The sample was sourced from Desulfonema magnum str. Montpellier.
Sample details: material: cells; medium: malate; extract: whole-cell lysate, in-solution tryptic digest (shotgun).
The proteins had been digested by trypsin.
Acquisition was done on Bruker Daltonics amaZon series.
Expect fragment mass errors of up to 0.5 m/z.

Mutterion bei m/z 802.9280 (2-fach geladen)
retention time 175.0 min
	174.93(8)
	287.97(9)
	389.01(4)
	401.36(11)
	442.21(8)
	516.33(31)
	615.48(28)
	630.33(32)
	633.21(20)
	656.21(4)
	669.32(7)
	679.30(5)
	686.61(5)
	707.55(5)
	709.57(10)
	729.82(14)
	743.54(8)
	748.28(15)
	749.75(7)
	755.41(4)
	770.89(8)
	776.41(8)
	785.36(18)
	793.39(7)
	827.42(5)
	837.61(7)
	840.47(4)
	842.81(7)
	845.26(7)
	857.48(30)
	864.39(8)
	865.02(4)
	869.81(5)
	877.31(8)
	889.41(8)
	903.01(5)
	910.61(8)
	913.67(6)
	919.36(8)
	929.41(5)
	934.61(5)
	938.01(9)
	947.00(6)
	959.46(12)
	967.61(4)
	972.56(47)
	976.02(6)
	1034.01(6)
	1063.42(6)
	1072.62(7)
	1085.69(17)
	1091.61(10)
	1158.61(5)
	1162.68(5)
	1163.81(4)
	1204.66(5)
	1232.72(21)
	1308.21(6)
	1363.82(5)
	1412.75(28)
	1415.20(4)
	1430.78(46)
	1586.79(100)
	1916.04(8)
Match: GSIDFLDNLNDLIR
P(correct): 99%
Close rivals: none found
Mods: none
Formula: C70H113N19O24
Calculated monoisotopic mass: 1603.8206 Da
Precursor mass error: +13.0 ppm
Share of listed intensity explained: 48%
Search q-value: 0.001
Source protein: SAM-dependent methyltransferase (dnm_030330, A0A975BKD0)
Organism: Desulfonema magnum
Measured neutral mass: 1603.841 Da
Order not fixed by the main ion series: G1-D4
Fragment assignments:
  174.93 y(1) +R
  287.97 y(2) +I
  401.36 y(3) +L
  516.33 y(4) +D
  630.33 y(5) +N
  743.54 y(6) +L
  857.48 y(7) +N
  972.56 y(8) +D
  1085.69 y(9) +L
  1232.72 y(10) +F
  633.21 b(6)
  748.28 b(7) +D
  1204.66 b(11)
  1430.78 b(13) +LI
  840.47 y(7)-NH3
  615.48 b(6)-H2O
  845.26 b(8)-NH3
  1072.62 b(10)-NH3
  1412.75 b(13)-H2O